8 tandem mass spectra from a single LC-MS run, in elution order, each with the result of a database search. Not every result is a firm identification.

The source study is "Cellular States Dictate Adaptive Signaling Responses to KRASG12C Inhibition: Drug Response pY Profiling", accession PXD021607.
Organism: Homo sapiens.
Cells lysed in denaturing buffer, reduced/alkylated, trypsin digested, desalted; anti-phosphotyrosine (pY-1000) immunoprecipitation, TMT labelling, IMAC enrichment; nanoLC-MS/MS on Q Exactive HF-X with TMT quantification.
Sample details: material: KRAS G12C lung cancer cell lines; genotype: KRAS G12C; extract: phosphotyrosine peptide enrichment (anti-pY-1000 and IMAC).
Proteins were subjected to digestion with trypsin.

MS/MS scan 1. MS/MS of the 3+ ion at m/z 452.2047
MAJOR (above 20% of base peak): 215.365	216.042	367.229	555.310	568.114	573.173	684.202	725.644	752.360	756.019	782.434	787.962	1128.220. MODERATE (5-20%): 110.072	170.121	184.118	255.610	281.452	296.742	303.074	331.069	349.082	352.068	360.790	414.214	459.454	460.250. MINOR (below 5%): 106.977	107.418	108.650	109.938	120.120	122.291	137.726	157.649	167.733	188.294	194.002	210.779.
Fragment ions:
y2+ +Y[Phospho]S	349.082
y4+ +HS	573.173
b1+ +[TMT6plex]-H	367.229
b1++	184.118
b3+ +ST	555.310
b5+ +VQ	782.434
b6++ +H	460.250
y2-H2O+	331.069
y5-NH3+	684.202
Imm-H	110.072
Imm-Y(ph)	216.042
Top candidate: [TMT6plex]-HSTVQHSY[Phospho]S
Conf.: fairly high
Residues the ladder does not order: S2-T3, V4-Q5, Y8-S9

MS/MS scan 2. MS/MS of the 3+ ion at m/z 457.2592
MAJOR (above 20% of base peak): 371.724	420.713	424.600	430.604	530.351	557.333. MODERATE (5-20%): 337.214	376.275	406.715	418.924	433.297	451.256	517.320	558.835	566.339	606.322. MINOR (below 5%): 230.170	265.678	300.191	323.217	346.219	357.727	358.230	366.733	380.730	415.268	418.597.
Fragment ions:
y1+ +K[TMT6plex]	376.275
y2+ +G	433.297
y3+ +P	530.351
y3++	265.678
b3+ +[TMT6plex]-SIS	517.320
b4++ +R	337.214
b5++ +S[Phospho]	420.713
y4-H3PO4++	300.191
b5-H3PO4++	371.724
parent-H3PO4+++	424.600
parent-H2O+++	451.256
cleaved tag	230.170
Top candidate: [TMT6plex]-SISRS[Phospho]PGK[TMT6plex]
Conf.: fairly high
Residues the ladder does not order: S1-S3

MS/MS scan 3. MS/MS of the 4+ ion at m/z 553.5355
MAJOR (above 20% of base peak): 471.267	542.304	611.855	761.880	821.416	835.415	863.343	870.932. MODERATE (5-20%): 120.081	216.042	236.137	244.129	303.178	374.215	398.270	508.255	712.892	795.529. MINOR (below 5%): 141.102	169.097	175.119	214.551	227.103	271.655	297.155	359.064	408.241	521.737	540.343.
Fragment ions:
y1+ +R	175.119
y3+ +AG	303.178
y4+ +A	374.215
y5+ +P	471.267
y5++	236.137
y6+ +A	542.304
y6++	271.655
b3+ +[TMT6plex]-HK[TMT6plex]A	795.529
b3++	398.270
b8++	611.855
b8+++	408.241
b10++ +Y[Phospho]G	761.880
b10+++	508.255
b11++ +F	835.415
b12++ +A	870.932
int(AP-CO)	141.102
int(AP)	169.097
int(PAAG)	297.155
int(DY[Phospho])	359.064
Imm-F	120.081
Imm-Y(ph)	216.042
Top candidate: [TMT6plex]-HK[TMT6plex]APGSADY[Phospho]GFAPAAGR
Conf.: high
Residues the ladder does not order: H1-A3, P4-D8, Y9-G10, A15-G16

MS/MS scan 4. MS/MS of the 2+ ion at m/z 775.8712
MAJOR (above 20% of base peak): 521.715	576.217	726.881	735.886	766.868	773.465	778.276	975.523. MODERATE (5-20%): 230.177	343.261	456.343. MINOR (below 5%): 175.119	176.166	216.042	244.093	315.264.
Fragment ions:
y1+ +R	175.119
y4+ +GTY[Phospho]	576.217
y6+ +SD	778.276
b1+ +[TMT6plex]-L	343.261
b2+ +I	456.343
b5+ +TTD	773.465
b7+ +SD	975.523
a1+	315.264
parent-H3PO4++	726.881
parent-H2O++	766.868
Imm-Y(ph)	216.042
Top candidate: [TMT6plex]-LITTDSDGTY[Phospho]R
Conf.: high
Residues the ladder does not order: T3-D5, S6-D7, G8-Y10

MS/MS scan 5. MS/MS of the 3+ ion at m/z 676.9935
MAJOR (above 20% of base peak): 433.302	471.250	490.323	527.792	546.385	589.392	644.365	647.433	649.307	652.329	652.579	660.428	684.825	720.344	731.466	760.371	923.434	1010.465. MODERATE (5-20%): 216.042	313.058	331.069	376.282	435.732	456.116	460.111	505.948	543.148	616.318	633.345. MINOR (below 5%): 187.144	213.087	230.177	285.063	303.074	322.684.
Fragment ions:
y1+ +K[TMT6plex]	376.282
y2+ +G	433.302
y3+ +I	546.385
y4+ +T	647.433
b4+	616.318
b6+ +SG	760.371
b7+ +Y	923.434
b8+ +S	1010.465
int(SY[Phospho]E)	460.111
Imm-Y(ph)	216.042
Top candidate: [TMT6plex]-SPSDSGYSY[Phospho]ETIGK[TMT6plex]
Conf.: high
Residues the ladder does not order: S1-D4, S5-G6, Y9-E10

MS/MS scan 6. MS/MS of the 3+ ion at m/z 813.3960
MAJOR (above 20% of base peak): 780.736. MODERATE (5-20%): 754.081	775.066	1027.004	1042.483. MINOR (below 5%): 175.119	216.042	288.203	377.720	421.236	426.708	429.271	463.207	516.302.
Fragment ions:
y1+ +R	175.119
y2+ +L	288.203
y7++	426.708
b2+ +[TMT6plex]-AQ	429.271
b3+ +S	516.302
b7+	1042.483
y7-H3PO4++	377.720
y8-H3PO4++	421.236
b18-H3PO4++	1027.004
parent-H3PO4+++	780.736
Imm-Y(ph)	216.042
Top candidate: [TMT6plex]-AQSPSY[Phospho]VISTGVSPS[Phospho]RGSLR
Conf.: low
Not ruled out: [TMT6plex]-AQSPSY[Phospho]VISTGVSPSRGS[Phospho]LR [very low]; [TMT6plex]-AQSPSY[Phospho]VISTGVS[Phospho]PSRGSLR [very low]
The site of the modification is ambiguous.

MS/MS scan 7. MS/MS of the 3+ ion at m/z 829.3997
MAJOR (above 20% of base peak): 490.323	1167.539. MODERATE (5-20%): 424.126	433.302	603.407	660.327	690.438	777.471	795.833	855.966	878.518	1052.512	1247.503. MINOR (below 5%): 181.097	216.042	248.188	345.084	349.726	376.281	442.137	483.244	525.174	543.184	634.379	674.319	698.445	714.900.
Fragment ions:
y1+ +K[TMT6plex]	376.281
y2+ +G	433.302
y3+ +G	490.323
y4+ +L	603.407
y5+ +S	690.438
y6+ +S	777.471
y7+ +T	878.518
y10++ +PTY[Phospho]	660.327
b3+ +[TMT6plex]-YLQ	634.379
b7+	1052.512
b8+ +D	1167.539
int(TY[Phospho])	345.084
int(PTY[Phospho]-H2O)	424.126
int(PTY[Phospho])	442.137
int(PTY[Phospho]T)	543.184
Imm-Y(ph)	216.042
Top candidate: [TMT6plex]-YLQDDTSDPTY[Phospho]TSSLGGK[TMT6plex]
Conf.: low
Not ruled out: [TMT6plex]-YLQDDTSDPT[Phospho]YTSSLGGK[TMT6plex] [low]
The site of the modification is ambiguous.

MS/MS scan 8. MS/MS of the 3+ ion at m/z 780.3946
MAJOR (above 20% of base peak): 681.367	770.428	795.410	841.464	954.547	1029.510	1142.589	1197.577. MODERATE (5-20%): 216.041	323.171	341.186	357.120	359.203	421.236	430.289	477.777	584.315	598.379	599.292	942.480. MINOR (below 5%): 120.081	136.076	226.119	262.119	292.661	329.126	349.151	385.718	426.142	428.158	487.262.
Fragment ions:
y3+ +PSR	359.203
y4+ +Q	487.262
y5+ +P	584.315
y5++	292.661
y6+ +P	681.367
y6++	341.186
y7+ +N	795.410
y8+ +F	942.480
y9+ +S	1029.510
y10+ +L	1142.589
b2+ +[TMT6plex]-SL	430.289
b4+ +PA	598.379
b6+ +GD	770.428
b7+ +A	841.464
b8+ +L	954.547
b9+ +Y[Phospho]	1197.577
int(PQ)	226.119
int(FN)	262.119
int(PPQ)	323.171
int(LY[Phospho]-CO)	329.126
int(SFN)	349.151
int(LY[Phospho])	357.120
int(ALY[Phospho])	428.158
Imm-F	120.081
Imm-Y	136.076
Imm-Y(ph)	216.041
Top candidate: [TMT6plex]-SLPAGDALY[Phospho]LSFNPPQPSR
Conf.: high
Residues the ladder does not order: S1-L2, P3-A4, G5-D6, P17-R19